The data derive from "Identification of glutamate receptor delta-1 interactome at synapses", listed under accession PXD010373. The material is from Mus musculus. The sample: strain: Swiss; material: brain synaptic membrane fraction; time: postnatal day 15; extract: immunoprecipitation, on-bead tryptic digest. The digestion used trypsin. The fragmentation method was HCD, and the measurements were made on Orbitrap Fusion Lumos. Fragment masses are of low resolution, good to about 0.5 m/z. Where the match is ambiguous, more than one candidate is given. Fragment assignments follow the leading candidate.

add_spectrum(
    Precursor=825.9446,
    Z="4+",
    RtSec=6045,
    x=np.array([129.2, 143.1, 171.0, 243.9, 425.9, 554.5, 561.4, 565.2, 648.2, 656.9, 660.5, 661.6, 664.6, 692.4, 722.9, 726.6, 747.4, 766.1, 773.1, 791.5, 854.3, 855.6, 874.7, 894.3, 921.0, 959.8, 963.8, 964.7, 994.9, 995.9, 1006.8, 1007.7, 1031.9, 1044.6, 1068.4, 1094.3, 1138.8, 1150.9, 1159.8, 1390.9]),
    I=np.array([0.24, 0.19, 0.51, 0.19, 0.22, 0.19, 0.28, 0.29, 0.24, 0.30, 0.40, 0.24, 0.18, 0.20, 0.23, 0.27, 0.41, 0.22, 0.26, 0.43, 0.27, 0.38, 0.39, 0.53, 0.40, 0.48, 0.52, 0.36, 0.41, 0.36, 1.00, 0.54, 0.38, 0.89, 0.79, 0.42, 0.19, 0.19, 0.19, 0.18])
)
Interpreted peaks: y1-H2O = 129.2; a2 or b3++ = 143.1; b2 = 171.0; y5 = 561.4; b12++ = 656.9; y6 = 660.5; b13++ = 692.4; y8 = 874.7; b17++ = 921.0; y17++ = 959.8; y26+++ = 963.8; y18++ = 994.9; y27+++ = 1006.8; y28+++ = 1044.6
Interpretation: VALEESRAQAEQALSEKESQIETLVTSLLK [90%]
Chemical formula: C141H242N38O52; Explained intensity: 43%; Bond coverage: 9 of 29; Protein: Melanoma inhibitory activity protein 2 (Mia2, Q91ZV0); Protein positions: 841-870; Organism: Mus musculus; Measured neutral mass: 3299.749 Da